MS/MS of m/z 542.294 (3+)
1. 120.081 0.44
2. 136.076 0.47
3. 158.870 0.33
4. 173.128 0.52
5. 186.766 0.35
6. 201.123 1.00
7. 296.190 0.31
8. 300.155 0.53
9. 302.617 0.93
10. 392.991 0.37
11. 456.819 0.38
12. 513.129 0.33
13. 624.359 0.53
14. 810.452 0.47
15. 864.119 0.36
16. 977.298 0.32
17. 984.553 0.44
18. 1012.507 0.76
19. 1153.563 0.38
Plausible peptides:
#1 LSLADISDSVLQHAR - 90%
PTMs: none | Molecular formula: C69H117N21O24 | Intensity explained: 41% | Backbone bonds with an ion: 4 of 14 | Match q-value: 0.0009 | Species: Aspergillus brasiliensis | Neutral mass: 1623.860 Da
Matched peaks: 173.128: a(2), 201.123: b(2), 300.155: internal LAD, 624.359: y(5), 810.452: y(7), 1012.507: y(9)

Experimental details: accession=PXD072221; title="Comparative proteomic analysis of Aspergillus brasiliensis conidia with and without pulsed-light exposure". Sample source (organism): Aspergillus brasiliensis CBS 101740. The sample: strain: CBS 101740; material: conidia; treatment: pulsed light; dose: 1.24 J/cm2. Proteins were digested with trypsin. MS used: Q Exactive HF.